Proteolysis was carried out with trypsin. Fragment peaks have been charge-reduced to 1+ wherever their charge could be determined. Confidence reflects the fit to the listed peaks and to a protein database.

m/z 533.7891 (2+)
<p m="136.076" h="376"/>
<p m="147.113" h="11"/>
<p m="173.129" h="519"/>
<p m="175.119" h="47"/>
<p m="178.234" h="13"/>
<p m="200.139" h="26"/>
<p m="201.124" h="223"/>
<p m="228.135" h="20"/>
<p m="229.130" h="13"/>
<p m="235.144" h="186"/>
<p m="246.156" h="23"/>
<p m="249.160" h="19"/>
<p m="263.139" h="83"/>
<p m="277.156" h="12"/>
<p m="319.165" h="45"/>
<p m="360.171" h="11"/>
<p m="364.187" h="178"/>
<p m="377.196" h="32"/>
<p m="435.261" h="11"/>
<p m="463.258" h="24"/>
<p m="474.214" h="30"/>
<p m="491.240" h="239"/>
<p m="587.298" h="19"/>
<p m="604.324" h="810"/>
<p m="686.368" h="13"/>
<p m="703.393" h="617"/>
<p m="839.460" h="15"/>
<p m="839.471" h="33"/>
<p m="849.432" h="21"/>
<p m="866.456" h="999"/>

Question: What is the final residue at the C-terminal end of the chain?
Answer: R, that is, arginine.

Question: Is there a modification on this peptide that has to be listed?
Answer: No.

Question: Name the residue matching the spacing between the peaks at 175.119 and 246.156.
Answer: Delta = 71.037; match: alanine (A) (residue mass 71.037).

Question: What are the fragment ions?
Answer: y1 +R at 175.119, y2 +A at 246.156, y3 +M at 377.196, y4 +N at 491.240, y5 +L at 604.324, y6 +V at 703.393, y7 +Y at 866.456, b2 +SL at 201.124, b3 +Y at 364.187, b4 +V at 463.258, y2-NH3 at 229.130, y3-NH3 at 360.171, y4-NH3 at 474.214, y5-NH3 at 587.298, y6-NH3 at 686.368, y7-NH3 at 849.432, a2 at 173.129, a4 at 435.261, int. LN-CO at 200.139, int. LN at 228.135, int. YV-CO at 235.144, int. LY-CO at 249.160, int. YV at 263.139, int. LY at 277.156, Imm-Y at 136.076

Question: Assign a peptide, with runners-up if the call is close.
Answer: SLYVLNMAR
Certainty: high
Not ruled out: none found

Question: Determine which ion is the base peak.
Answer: Peak m/z 866.456 -> y7: the last 7 residues (YVLNMAR), charge 1+.

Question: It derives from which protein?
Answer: Enhancer of mRNA-decapping protein 4 isoform X1 (LOC113501101, A0A7E5WB31, Trichoplusia ni), residues 367 to 375.